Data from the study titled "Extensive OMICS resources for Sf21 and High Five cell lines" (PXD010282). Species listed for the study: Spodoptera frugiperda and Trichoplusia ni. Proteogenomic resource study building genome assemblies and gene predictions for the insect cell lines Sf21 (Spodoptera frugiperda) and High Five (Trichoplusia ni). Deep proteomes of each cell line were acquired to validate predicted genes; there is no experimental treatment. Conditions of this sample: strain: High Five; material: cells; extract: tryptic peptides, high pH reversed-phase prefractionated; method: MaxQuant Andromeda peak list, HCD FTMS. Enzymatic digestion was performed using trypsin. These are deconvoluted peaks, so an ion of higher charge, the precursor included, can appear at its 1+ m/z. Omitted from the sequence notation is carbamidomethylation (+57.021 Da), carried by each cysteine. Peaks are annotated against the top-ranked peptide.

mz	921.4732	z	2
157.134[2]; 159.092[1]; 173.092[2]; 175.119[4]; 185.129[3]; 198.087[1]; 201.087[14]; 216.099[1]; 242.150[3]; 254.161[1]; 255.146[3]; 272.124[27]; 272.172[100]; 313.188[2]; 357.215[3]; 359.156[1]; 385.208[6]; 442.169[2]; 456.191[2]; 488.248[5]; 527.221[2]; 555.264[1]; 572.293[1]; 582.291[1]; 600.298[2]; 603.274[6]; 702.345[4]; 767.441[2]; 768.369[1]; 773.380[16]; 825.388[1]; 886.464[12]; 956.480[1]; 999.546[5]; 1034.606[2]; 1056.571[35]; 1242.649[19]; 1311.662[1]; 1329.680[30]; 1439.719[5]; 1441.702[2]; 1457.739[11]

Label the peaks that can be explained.
175.119 is y1, 272.172 is y2, 488.248 is y4, 603.274 is y5, 702.345 is y6, 773.380 is y7, 886.464 is y8, 999.546 is y9, 1056.571 is y10, 1242.649 is y11, 1329.680 is y12, 1457.739 is y13, 201.087 is b2, 272.124 is b3, 385.208 is b4, 600.298 is b6, 956.480 is b9, 254.161 is y2-H2O, 255.146 is y2-NH3, 1311.662 is y12-H2O, 1439.719 is y13-H2O, 582.291 is b6-H2O, 768.369 is b7-H2O, 825.388 is b8-H2O, 173.092 is a2, 357.215 is a4, 157.134 is internal AL-CO, 185.129 is internal AL, 198.087 is internal QS-H2O, 216.099 is internal QS, 242.150 is internal LQ, 313.188 is internal ALQ, 159.092 is imm(W)

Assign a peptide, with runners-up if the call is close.
  AEALQSWGLIAVDTDPR (prob. 99%)

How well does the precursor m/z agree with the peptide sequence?
The expected m/z is 921.4732, making the error 0.0 ppm.